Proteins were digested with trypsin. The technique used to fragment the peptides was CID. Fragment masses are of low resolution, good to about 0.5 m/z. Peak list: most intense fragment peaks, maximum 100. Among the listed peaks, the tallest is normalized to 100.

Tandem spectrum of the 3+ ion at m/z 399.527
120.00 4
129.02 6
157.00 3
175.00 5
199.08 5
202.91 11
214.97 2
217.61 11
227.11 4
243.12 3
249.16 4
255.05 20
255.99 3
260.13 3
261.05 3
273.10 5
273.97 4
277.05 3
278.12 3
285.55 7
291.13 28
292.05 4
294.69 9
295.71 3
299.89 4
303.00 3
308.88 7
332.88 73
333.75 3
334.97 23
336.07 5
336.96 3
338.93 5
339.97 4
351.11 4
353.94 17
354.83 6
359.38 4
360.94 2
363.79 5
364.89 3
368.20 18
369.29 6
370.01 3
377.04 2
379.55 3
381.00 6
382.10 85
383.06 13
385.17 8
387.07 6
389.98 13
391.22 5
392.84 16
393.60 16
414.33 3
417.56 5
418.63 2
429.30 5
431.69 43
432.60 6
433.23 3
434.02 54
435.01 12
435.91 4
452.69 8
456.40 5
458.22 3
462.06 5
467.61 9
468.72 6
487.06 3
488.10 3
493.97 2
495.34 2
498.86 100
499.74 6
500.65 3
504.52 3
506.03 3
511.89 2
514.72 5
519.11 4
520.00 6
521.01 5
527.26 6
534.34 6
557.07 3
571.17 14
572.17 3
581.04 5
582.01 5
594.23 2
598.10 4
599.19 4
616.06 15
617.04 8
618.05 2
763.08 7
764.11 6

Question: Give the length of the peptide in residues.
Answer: 9 residues.

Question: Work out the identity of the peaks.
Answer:
y1	175.00
y3(2+)	217.61
y4(2+)	291.13
y2	334.97
a3	353.94
b3 or b6(2+)	382.10
b7(2+)	431.69
y3	434.02
y3 M+1	435.01
y4	581.04
b5	616.06

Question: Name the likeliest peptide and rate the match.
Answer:
#1 FHPSFFVC(+57.02)R (0.98)

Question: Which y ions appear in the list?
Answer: y1, y2, y3 and y4.

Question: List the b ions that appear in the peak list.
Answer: b5 and b7.

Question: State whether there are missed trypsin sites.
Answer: Missed cleavages: none.

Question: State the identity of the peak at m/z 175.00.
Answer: m/z 175.00 represents y1, namely the last residue (R), charge 1+.